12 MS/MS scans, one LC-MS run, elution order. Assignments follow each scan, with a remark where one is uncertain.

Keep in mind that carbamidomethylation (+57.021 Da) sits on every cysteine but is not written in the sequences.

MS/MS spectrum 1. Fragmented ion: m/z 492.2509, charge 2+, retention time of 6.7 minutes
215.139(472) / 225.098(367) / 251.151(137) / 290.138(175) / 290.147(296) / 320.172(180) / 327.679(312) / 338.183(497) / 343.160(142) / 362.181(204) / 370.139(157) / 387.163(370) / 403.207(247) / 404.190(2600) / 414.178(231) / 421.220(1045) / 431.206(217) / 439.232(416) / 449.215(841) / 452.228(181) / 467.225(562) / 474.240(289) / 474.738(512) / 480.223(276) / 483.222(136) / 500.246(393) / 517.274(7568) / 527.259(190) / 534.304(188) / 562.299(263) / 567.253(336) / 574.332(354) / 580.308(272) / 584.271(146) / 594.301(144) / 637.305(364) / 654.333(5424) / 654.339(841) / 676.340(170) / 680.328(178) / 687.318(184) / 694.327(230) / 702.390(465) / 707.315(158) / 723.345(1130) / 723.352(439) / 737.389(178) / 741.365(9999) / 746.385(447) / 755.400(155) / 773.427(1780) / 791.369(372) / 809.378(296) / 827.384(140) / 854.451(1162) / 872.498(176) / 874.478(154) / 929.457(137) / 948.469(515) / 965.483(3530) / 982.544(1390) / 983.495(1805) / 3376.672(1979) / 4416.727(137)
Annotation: 290.147 is y2 +DR, 404.190 is y3 +N, 517.274 is y4 +L, 654.333 is y5 +H, 741.365 is y6 +S, 854.451 is y7 +L, 467.225 is b4, 580.308 is b5 +L, 809.378 is b7 +ND, 387.163 is y3-NH3, 500.246 is y4-NH3, 637.305 is y5-NH3, 723.352 is y6-H2O, 362.181 is y6-H2O++, 449.215 is b4-H2O, 562.299 is b5-H2O, 676.340 is b6-H2O, 791.369 is b7-H2O, 215.139 is a2, 439.232 is a4, 983.495 is prec, 225.098 is SH internal, 251.151 is HL internal, 320.172 is LSH-H2O internal, 338.183 is LSH internal, 343.160 is LND internal, 452.228 is SHLN internal, 480.223 is HLND internal
Putative peptide: ELSHLNDR
Confidence: 0.99
Mods: none
Order taken from the database: none

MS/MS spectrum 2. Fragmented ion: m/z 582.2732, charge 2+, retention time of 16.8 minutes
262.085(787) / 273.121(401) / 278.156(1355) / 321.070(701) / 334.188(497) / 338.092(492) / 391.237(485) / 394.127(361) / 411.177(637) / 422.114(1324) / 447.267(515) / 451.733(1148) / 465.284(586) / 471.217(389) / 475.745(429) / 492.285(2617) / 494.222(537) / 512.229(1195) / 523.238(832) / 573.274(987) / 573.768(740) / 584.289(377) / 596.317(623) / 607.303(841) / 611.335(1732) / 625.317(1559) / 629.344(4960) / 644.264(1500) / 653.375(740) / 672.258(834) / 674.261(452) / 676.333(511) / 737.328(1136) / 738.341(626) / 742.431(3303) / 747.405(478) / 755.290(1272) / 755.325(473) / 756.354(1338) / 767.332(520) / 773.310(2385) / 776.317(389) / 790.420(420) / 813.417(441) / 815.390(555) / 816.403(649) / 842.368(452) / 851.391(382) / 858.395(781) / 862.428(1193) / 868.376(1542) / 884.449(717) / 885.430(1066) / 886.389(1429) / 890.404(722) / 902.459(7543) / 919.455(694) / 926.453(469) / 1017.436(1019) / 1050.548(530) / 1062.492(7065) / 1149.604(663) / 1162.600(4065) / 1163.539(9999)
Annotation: 278.156 is y2 +MK, 391.237 is y3 +L, 492.285 is y4 +T, 629.344 is y5 +H, 742.431 is y6 +I, 902.459 is y7 +C, 451.733 is y7++, 1062.492 is y8 +C, 262.085 is b2 +TC, 422.114 is b3 +C, 672.258 is b5 +IH, 773.310 is b6 +T, 886.389 is b7 +L, 1017.436 is b8 +M, 611.335 is y5-H2O, 884.449 is y7-H2O, 885.430 is y7-NH3, 523.238 is y8-NH3++, 755.290 is b6-H2O, 868.376 is b7-H2O, 394.127 is a3, 644.264 is a5, 858.395 is a7, 573.274 is prec-H2O++, 1163.539 is prec, 321.070 is CC internal, 465.284 is IHTL internal, 512.229 is CIHT internal
Putative peptide: TCCIHTLMK
Confidence: 0.99
Mods: only the fixed ones
Order taken from the database: none

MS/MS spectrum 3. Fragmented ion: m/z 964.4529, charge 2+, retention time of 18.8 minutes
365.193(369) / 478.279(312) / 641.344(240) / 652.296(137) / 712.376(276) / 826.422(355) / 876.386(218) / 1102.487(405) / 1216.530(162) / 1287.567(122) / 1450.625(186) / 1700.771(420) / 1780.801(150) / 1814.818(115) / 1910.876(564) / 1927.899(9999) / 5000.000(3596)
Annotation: 652.296 is y6, 876.386 is y8 +SH, 1102.487 is y10 +PE, 1216.530 is y11 +N, 1287.567 is y12 +A, 1450.625 is y13 +Y, 1700.771 is y15 +HL, 1814.818 is y16 +N, 365.193 is b3 +INH, 478.279 is b4 +L, 641.344 is b5 +Y, 712.376 is b6 +A, 826.422 is b7 +N, 1927.899 is prec
Putative peptide: INHLYANPESHTEGAM(ox)K
Confidence: 0.99
Mods: oxidation on M16
Order taken from the database: P8-E9, S10-H11, T12-K17

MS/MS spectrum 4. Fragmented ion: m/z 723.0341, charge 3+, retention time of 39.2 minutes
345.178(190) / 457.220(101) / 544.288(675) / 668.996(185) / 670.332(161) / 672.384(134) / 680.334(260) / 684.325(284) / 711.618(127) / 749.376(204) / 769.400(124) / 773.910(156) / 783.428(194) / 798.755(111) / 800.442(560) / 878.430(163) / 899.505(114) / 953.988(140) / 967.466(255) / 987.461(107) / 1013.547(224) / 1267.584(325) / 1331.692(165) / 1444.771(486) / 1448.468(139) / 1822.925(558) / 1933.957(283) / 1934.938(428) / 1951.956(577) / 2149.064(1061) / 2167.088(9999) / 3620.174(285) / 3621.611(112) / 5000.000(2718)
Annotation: 544.288 is y4, 672.384 is y5 +K, 800.442 is y6 +Q, 899.505 is y7 +V, 1013.547 is y8 +N, 773.910 is y12++, 1822.925 is y14 +FE, 1951.956 is y15 +E, 345.178 is b3 +SKE, 749.376 is b6 +FEK, 878.430 is b7 +E, 684.325 is b11++, 953.988 is b15++, 783.428 is y6-NH3, 1933.957 is y15-H2O, 1934.938 is y15-NH3, 967.466 is y15-H2O++, 2167.088 is prec
Putative peptide: SKEFEKEFENVQKPWNK
Confidence: 0.99
Mods: none
Protein: F-BAR domain-containing protein (BJG266_LOCUS36356, A0A815YYL4)
Order taken from the database: S1-K2, F4-E5, F8-E9, P14-W15, N16-K17

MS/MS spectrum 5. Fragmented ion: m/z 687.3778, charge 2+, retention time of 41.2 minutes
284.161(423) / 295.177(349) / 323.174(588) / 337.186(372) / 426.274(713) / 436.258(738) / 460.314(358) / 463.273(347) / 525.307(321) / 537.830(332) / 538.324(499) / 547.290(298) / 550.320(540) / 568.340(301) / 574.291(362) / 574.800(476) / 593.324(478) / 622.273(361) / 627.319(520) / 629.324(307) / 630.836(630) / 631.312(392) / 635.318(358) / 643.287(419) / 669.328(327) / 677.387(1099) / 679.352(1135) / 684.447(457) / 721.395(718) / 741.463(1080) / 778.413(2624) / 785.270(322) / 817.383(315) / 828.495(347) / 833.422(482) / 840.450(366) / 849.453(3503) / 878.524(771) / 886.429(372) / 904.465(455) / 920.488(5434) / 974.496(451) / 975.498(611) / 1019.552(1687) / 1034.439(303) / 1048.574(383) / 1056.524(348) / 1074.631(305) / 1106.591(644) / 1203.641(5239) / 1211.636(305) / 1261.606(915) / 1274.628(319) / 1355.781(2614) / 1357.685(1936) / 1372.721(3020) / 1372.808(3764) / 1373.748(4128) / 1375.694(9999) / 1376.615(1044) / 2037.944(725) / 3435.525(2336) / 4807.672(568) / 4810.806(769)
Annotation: 460.314 is y4, 721.395 is y6 +CT, 778.413 is y7 +G, 849.453 is y8 +A, 920.488 is y9 +A, 1019.552 is y10 +V, 1106.591 is y11 +S, 1203.641 is y12 +P, 630.836 is y13++ +G, 525.307 is b6, 593.324 is y12-H2O++, 337.186 is b4-H2O, 436.258 is b5-H2O, 1373.748 is prec, 284.161 is PSV internal
Putative peptide: IGPSVAAGCTSIIK
Confidence: 0.99
Mods: only the fixed ones
Order taken from the database: C9-T10, S11-K14

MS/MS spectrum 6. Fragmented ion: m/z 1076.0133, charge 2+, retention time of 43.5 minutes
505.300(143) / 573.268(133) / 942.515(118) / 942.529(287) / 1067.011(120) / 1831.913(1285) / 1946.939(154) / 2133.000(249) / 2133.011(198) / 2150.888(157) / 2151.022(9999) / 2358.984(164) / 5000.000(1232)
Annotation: 505.300 is y5, 942.529 is y9, 1831.913 is y17, 1946.939 is y18 +D, 573.268 is b6, 1067.011 is prec-H2O++, 2151.022 is prec
Putative peptide: GFDPGVDTYQEPPKDGTSLK
Confidence: 0.90
Mods: none
Order taken from the database: G1-F2, P4-V6, D7-E11, P12-D15, G16-K20

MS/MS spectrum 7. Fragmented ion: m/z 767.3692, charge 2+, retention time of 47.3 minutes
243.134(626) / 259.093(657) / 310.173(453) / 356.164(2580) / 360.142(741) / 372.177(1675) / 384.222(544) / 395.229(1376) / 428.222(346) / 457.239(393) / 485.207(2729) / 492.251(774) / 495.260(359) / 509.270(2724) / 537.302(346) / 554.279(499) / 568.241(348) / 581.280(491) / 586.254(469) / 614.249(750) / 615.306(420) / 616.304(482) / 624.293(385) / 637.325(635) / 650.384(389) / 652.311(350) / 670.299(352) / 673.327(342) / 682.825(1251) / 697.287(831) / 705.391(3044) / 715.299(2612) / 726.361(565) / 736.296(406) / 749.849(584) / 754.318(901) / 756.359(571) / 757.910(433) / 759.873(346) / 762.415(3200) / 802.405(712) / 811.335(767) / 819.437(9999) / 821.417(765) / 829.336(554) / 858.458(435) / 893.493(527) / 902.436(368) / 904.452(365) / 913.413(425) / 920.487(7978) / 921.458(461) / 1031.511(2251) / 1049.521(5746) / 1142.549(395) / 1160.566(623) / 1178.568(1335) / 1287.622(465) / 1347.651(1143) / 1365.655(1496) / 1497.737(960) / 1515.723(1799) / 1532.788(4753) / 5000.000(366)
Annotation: 395.229 is y3 +FTK, 509.270 is y4 +N, 705.391 is y6 +PV, 762.415 is y7 +G, 819.437 is y8 +G, 920.487 is y9 +T, 1049.521 is y10 +E, 1178.568 is y11 +E, 356.164 is b3 +(pyro)-QML, 485.207 is b4 +E, 614.249 is b5 +E, 715.299 is b6 +T, 829.336 is b8 +GG, 492.251 is y4-NH3, 802.405 is y8-NH3, 1031.511 is y10-H2O, 1160.566 is y11-H2O, 581.280 is y11-NH3++, 637.325 is y12-H2O++, 697.287 is b6-H2O, 811.335 is b8-H2O, 586.254 is a5, 243.134 is LE internal, 259.093 is EE internal, 360.142 is EET internal, 372.177 is LEE internal
Putative peptide: (pyro)-QMLEETGGPVNFTK
Confidence: 0.99
Mods: cyclisation to pyroglutamate on the N-terminus
Order taken from the database: Q1-L3, P9-V10, F12-K14

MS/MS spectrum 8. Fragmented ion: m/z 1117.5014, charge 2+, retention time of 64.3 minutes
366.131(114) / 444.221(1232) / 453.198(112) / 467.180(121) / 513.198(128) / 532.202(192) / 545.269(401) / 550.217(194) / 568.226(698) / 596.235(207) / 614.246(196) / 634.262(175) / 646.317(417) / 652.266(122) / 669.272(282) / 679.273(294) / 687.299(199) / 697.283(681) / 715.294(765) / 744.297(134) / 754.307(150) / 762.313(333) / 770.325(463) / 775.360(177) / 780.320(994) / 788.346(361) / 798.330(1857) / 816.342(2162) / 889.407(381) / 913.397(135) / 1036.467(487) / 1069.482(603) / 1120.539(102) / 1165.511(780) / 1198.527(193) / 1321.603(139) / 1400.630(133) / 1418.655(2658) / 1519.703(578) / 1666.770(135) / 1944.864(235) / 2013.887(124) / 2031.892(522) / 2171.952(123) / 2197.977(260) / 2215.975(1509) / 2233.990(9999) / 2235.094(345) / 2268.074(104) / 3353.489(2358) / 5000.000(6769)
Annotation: 444.221 is y4, 545.269 is y5 +T, 646.317 is y6 +T, 775.360 is y7 +E, 889.407 is y8 +N, 1036.467 is y9 +F, 1165.511 is y10 +E, 1321.603 is y12 +GV, 1418.655 is y13 +P, 1519.703 is y14 +T, 1666.770 is y15 +F, 1944.864 is y17 +YD, 2031.892 is y18 +S, 453.198 is b4, 568.226 is b5 +D, 715.294 is b6 +F, 816.342 is b7 +T, 913.397 is b8 +P, 1069.482 is b10 +GV, 1198.527 is b11 +E, 2013.887 is y18-H2O, 550.217 is b5-H2O, 697.283 is b6-H2O, 798.330 is b7-H2O, 687.299 is a6, 788.346 is a7, 2233.990 is prec, 366.131 is SYD internal, 467.180 is TSYD internal, 513.198 is SYDF internal
Putative peptide: TTSYDFTPGVEFNETTPDGR
Confidence: 0.99
Mods: none
Protein: Lipocalin/cytosolic fatty-acid binding domain-containing protein (BJG266_LOCUS12914, A0A814CN89)
Order taken from the database: G9-V10, P17-R20

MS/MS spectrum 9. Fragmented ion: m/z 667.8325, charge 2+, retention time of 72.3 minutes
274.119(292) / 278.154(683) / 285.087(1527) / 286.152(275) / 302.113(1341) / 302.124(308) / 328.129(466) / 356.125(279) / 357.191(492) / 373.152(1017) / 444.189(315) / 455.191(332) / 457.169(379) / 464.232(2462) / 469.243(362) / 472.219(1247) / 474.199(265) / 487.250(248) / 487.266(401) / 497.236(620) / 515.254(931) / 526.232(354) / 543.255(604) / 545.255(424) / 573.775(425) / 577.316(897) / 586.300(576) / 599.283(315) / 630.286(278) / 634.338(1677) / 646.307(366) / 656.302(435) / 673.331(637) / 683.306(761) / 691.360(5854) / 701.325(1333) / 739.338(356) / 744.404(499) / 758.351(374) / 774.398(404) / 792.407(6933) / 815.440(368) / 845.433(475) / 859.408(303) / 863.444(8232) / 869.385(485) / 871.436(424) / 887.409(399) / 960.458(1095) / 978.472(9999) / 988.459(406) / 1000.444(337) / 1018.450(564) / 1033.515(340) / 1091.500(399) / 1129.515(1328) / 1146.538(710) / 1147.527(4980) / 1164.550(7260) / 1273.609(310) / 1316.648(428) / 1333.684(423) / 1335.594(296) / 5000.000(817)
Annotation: 278.154 is y2 +MK, 464.232 is y3 +W, 577.316 is y4 +L, 634.338 is y5 +G, 691.360 is y6 +G, 792.407 is y7 +T, 863.444 is y8 +A, 978.472 is y9 +D, 1164.550 is y10 +W, 357.191 is b3 +AVW, 472.219 is b4 +D, 543.255 is b5 +A, 701.325 is b7 +TG, 758.351 is b8 +G, 871.436 is b9 +L, 774.398 is y7-H2O, 845.433 is y8-H2O, 960.458 is y9-H2O, 1146.538 is y10-H2O, 1147.527 is y10-NH3, 573.775 is y10-H2O++, 673.331 is a7, 274.119 is WD-CO internal, 302.113 is WD internal, 373.152 is WDA internal, 474.199 is WDAT internal
Putative peptide: AVWDATGGLWMK
Confidence: 0.99
Mods: none
Order taken from the database: A1-V2, M11-K12

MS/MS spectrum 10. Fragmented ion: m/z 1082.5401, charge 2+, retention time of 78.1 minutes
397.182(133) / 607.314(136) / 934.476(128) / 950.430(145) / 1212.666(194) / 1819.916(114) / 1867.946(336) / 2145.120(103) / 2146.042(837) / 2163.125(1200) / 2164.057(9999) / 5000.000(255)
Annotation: 607.314 is y5, 397.182 is b4, 2164.057 is prec
Putative peptide: HTSAPDYLTESELISLMEK
Confidence: 0.60

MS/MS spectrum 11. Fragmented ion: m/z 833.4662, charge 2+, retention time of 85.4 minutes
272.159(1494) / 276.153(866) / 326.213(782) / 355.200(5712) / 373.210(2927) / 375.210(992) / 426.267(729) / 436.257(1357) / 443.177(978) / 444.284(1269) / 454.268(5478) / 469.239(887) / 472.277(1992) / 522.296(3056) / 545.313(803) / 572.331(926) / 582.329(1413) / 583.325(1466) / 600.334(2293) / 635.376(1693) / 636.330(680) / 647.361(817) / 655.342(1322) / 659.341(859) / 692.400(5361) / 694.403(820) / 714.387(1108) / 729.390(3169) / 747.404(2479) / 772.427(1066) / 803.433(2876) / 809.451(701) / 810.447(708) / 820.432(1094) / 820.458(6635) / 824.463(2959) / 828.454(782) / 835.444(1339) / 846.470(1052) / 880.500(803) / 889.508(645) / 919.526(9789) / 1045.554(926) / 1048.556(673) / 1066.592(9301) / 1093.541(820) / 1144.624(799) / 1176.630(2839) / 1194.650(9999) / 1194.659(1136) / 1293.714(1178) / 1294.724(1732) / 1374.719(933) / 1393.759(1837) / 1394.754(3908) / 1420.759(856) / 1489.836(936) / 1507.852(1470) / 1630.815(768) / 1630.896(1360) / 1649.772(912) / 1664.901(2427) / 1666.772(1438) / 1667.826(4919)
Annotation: 276.153 is y2 +EK, 522.296 is y4 +FV, 635.376 is y5 +L, 692.400 is y6 +G, 820.458 is y7 +Q, 919.526 is y8 +V, 1066.592 is y9 +F, 1194.650 is y10 +Q, 1293.714 is y11 +V, 647.361 is y11++, 1394.754 is y12 +T, 1507.852 is y13 +L, 272.159 is b3 +SAL, 373.210 is b4 +T, 472.277 is b5 +V, 600.334 is b6 +Q, 747.404 is b7 +F, 846.470 is b8 +V, 1144.624 is b11 +QGL, 803.433 is y7-NH3, 1176.630 is y10-H2O, 1489.836 is y13-H2O, 355.200 is b4-H2O, 454.268 is b5-H2O, 582.329 is b6-H2O, 729.390 is b7-H2O, 828.454 is b8-H2O, 444.284 is a5, 824.463 is prec-H2O++, 1294.724 is y11 13C
Putative peptide: SALTVQFVQGLFVEK
Confidence: 0.99
Mods: none
Order taken from the database: S1-A2, F12-V13, E14-K15

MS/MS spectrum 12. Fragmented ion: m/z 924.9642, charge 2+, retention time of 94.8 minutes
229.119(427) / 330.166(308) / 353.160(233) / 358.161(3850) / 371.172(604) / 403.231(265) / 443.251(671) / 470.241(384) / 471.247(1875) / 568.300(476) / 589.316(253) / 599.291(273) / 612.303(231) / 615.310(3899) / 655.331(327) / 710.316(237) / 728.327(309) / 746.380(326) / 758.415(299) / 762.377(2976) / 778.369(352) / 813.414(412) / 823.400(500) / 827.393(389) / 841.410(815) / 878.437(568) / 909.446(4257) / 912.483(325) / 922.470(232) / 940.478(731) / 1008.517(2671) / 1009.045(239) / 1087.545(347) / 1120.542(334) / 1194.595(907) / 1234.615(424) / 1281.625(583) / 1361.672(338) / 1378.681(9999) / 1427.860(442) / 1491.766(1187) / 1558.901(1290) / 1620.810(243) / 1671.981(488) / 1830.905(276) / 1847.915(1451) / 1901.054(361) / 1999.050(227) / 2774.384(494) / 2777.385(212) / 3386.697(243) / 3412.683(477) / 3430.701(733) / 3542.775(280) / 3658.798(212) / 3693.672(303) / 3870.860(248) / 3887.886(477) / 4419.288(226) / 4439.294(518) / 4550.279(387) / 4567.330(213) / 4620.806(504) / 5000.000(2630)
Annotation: 403.231 is y3 +VER, 615.310 is y5 +PD, 762.377 is y6 +F, 909.446 is y7 +F, 1008.517 is y8 +V, 1194.595 is y9 +W, 1281.625 is y10 +S, 1378.681 is y11 +P, 1491.766 is y12 +L, 746.380 is y12++, 1620.810 is y13 +E, 229.119 is b2 +LD, 358.161 is b3 +E, 471.247 is b4 +L, 568.300 is b5 +P, 655.331 is b6 +S, 841.410 is b7 +W, 940.478 is b8 +V, 1087.545 is b9 +F, 1234.615 is b10 +F, 823.400 is b7-H2O, 922.470 is b8-H2O, 330.166 is a3, 443.251 is a4, 813.414 is a7, 912.483 is a8, 353.160 is PSW-H2O internal, 371.172 is PSW internal, 470.241 is PSWV internal
Putative peptide: LDELPSWVFFPDVER
Confidence: 0.99
Mods: none
Order taken from the database: L1-D2, P11-D12, V13-R15

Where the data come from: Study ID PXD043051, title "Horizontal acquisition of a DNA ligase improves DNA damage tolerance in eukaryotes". Sample: Adineta vaga. Experimental condition: material: whole animal soluble protein extract. The digestion used trypsin. Acquisition instrument: timsTOF Pro.